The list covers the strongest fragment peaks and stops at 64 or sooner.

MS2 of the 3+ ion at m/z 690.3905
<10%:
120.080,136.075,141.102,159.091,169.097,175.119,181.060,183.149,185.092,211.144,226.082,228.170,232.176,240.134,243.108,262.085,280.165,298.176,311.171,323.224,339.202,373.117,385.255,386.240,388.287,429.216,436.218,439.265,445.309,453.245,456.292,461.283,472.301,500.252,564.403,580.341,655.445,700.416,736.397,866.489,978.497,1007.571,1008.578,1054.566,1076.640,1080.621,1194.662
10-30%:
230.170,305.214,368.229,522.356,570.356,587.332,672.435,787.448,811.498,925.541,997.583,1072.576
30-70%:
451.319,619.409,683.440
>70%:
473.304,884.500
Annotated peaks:
141.10: internal-AP-CO
169.10: internal-AP
175.12: y_1
183.15: internal-PL-CO
185.09: internal-PS
211.14: internal-PL
243.11: internal-QN
262.09: internal-NM[+15.9949]
280.17: internal-LPS-H2O
298.18: internal-LPS
305.21: intact tag
339.20: internal-PLQ
368.23: y_3-NH3
385.26: y_3
429.22: internal-PSLM
439.27: y_4-NH3
445.31: a_2
453.25: internal-PLQN
456.29: y_4
473.30: b_2
500.25: internal-PSLMA
570.36: b_3
587.33: y_5
655.45: a_4
683.44: b_4
700.42: y_6
787.45: y_7
811.50: b_5
866.49: y_8-H2O
884.50: y_8
925.54: b_6
997.58: y_9
1008.58: b_7-CH4SO
1054.57: b_7-H2O
1072.58: b_7
1080.62: y_10-CH4SO
1194.66: y_11-CH4SO
Best hit: [+304.2071]-PAPLQNM[+15.9949]LPSLMAPLR
Estimated confidence: secure, 99%
Not ruled out: none
Modifications: a TMTpro tag on the N-terminus and oxidation on M7
Chemical formula: C86[13C]7H158N22[15N]2O24S2
Monoisotopic mass: 2068.1498 Da
Matched intensity: 66%
Bonds covered: 13 of 15
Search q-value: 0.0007
Species: Mus musculus

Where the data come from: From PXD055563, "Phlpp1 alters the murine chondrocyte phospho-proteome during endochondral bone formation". Organism of origin: Mus musculus. Proteolysis was carried out with trypsin. Spectra were acquired on Orbitrap Fusion Lumos.